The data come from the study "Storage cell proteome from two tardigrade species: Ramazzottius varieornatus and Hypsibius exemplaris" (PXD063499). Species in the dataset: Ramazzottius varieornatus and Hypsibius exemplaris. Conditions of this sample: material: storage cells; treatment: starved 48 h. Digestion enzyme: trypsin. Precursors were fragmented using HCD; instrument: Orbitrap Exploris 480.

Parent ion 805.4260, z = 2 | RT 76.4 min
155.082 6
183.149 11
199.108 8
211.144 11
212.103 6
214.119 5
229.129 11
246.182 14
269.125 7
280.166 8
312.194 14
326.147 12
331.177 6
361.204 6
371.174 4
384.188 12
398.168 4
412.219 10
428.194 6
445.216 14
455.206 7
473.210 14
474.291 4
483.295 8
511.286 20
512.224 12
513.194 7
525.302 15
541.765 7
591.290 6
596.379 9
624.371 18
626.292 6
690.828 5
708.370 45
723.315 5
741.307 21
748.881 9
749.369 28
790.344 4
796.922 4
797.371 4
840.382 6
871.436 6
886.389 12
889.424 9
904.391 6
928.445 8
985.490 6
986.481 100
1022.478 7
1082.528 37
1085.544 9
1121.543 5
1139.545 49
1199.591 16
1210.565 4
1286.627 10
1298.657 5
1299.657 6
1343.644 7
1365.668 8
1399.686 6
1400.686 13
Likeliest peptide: IPTVNVPGQDDIDVK (confident)
Modified residues: none | Monoisotopic mass: 1608.8359 Da | Explained intensity: 41% | Bonds covered: 10 of 14 | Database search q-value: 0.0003 | Source protein: Attacin C-terminal domain-containing protein (RvY_09791-1, A0A1D1VFZ1) | Position in protein: 76-90 | Protein's organism: Ramazzottius varieornatus | Order taken from the database: G8-D11, V14-K15
Peak assignments: y9 at 986.481, int. PTVNV at 511.286, b6 at 624.371, y11 at 1199.591, b5 at 525.302, y2 at 246.182, y8 2+ at 445.216, b3 at 312.194, a2 at 183.149, b2 at 211.144, int. PTVN at 412.219, y14 2+ at 748.881, y10 at 1085.544, a6 at 596.379, y8 at 889.424, int. PGQDD at 513.194, y12 M+1 at 1299.657, y3 at 361.204, y11-H2O 2+ at 591.290, y12 at 1298.657, y4 at 474.291, int. PGQD at 398.168